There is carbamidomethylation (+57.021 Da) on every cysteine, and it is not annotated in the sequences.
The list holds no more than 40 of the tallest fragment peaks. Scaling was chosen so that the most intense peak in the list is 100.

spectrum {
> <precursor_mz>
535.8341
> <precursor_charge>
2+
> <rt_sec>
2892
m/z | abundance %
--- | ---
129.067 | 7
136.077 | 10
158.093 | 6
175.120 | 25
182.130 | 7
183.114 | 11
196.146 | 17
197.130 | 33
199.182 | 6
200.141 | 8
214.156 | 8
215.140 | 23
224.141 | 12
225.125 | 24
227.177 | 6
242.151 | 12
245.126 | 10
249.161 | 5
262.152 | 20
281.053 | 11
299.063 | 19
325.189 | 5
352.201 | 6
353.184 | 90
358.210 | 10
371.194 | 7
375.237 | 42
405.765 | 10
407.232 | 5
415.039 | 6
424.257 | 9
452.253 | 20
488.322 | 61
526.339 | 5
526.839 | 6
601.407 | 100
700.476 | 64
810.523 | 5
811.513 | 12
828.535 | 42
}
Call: Q[+0.9840]LQVLILSR [75%]; else QLQVLILSR selected as M+1 [20%]
Source protein: Leucine-rich repeat-containing protein 15 (LRRC15, Q8TF66)
Residues: 318-326
Observed mass: 1069.654 Da
Interpreted peaks for the first candidate: 158.093 y1-NH3, 175.120 y1, 199.182 internal-LI-CO, 214.156 internal-LQ-CO, 215.140 a2, 225.125 b2-H2O, 227.177 internal-LI, 242.151 internal-LQ, 245.126 y2-NH3, 262.152 y2, 353.184 b3-H2O, 358.210 y3-NH3, 371.194 b3, 375.237 y3, 405.765 y7-H2O²⁺, 452.253 b4-H2O, 488.322 y4, 601.407 y5, 700.476 y6, 810.523 y7-H2O, 811.513 y7-NH3, 828.535 y7

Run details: The sample is from Homo sapiens. Proteins were proteolysed with trypsin. The method of fragmentation was HCD.